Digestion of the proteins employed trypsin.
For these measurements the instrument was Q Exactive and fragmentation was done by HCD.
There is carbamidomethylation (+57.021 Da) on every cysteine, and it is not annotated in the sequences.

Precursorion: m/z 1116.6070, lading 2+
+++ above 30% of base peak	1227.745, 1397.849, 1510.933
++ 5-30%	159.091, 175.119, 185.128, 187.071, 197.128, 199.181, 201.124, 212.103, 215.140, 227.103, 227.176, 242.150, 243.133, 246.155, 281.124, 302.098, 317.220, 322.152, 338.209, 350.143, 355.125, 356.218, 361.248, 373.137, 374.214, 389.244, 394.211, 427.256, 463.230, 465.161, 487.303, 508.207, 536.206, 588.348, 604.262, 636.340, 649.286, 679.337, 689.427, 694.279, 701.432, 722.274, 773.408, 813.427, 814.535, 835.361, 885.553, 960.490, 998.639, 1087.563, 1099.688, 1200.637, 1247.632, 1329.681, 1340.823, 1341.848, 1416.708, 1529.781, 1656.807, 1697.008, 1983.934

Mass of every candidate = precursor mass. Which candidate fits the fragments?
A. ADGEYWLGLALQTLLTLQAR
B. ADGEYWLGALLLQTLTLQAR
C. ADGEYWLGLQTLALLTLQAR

Candidate C. Tally of matched b and y ions: 16 for A, 15 for B and 19 for C.

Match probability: 99%
Ions assigned: y1+ = 175.119, y2+ = 246.155, y3+ = 374.214, y4+ = 487.303, y5+ = 588.348, y6+ = 701.432, y8+ = 885.553, y9+ = 998.639, y10+ = 1099.688, y11+ = 1227.745, y12+ = 1340.823, y13+ = 1397.849, y14+ = 1510.933, y15+ = 1697.008, b2+ = 187.071, b4+ = 373.137, b5+ = 536.206, b6+ = 722.274, b7+ = 835.361, b4-H2O+ = 355.125, a5+ = 508.207, a6+ = 694.279, LA internal = 185.128, TL-H2O internal = 197.128, LL-CO internal = 199.181, TL internal = 215.140, LL internal = 227.176, LQ internal = 242.150, DGE internal = 302.098, DGEY internal = 465.161, imm(W) = 159.091